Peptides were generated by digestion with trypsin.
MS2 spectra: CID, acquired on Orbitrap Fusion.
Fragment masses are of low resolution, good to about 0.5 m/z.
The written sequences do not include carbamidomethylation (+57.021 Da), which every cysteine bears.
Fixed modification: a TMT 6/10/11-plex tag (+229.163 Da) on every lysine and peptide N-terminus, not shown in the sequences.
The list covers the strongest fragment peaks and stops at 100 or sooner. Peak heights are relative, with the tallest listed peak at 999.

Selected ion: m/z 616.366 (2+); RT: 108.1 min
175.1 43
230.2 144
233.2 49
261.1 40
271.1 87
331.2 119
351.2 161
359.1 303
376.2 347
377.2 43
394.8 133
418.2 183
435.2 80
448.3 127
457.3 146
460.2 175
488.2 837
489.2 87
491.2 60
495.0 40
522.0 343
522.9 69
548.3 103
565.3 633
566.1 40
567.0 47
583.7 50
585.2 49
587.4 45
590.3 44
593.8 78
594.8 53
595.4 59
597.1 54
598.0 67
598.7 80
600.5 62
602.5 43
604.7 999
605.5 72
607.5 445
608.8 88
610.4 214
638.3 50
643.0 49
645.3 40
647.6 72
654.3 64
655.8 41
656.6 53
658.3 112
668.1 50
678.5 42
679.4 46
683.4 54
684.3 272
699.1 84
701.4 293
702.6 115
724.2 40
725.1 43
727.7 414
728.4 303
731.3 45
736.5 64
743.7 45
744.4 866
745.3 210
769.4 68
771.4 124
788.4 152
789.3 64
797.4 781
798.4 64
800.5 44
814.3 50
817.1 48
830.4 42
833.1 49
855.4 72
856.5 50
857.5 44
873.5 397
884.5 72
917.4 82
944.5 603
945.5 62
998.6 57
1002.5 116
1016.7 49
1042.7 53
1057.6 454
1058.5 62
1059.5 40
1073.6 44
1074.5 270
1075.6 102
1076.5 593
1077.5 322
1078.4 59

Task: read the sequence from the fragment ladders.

Precursor m/z 616.366 at 2+ works out to 1230.717 Da neutral mass.

y series | from C-terminus | start H2O + H+ (19.018):
y1 175.1: +156.1 = R
y3 435.2: +260.1 = maybe E + M, or F + L/I, or L/I + M(+15.99), or P + Y; order not shown
y4 548.3: +113.1 = L/I
y6 744.4: +196.1 = maybe P + V; order not shown
y7 873.5: +129.1 = E
Going from the last y ion to the whole peptide (MH+): 358.2 = E with the terminal +229.16

b ladder, starting at 1.007 for a proton, read from the N-terminus:
b1 359.1: +358.1 = E with the terminal +229.16
b2 488.2: +129.1 = E
b3 585.2: +97.0 = P
b4 684.3: +99.1 = V
b5 797.4: +113.1 = L/I
b6 944.5: +147.1 = F
b7 1057.6: +113.1 = L/I
From the last b ion up to MH+ less water: 156.1 = R

Match: EEPVLFLR, calculated mass 1230.718 Da. The masses do not tell L from I, so that choice is not read from the ladders.

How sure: near certain, 99%
What each peak is: 175.1 y1 | 435.2 y3 | 548.3 y4 | 744.4 y6 | 873.5 y7 | 359.1 b1 | 488.2 b2 | 585.2 b3 | 684.3 b4 | 797.4 b5 | 944.5 b6 | 1057.6 b7 | 271.1 y2-NH3 | 418.2 y3-NH3 | 331.2 a1 | 460.2 a2 | 769.4 a5 | 607.5 precursor-H2O^2 | 489.2 b2+i | 745.3 y6+i | 798.4 b5+i | 945.5 b6+i | 1058.5 b7+i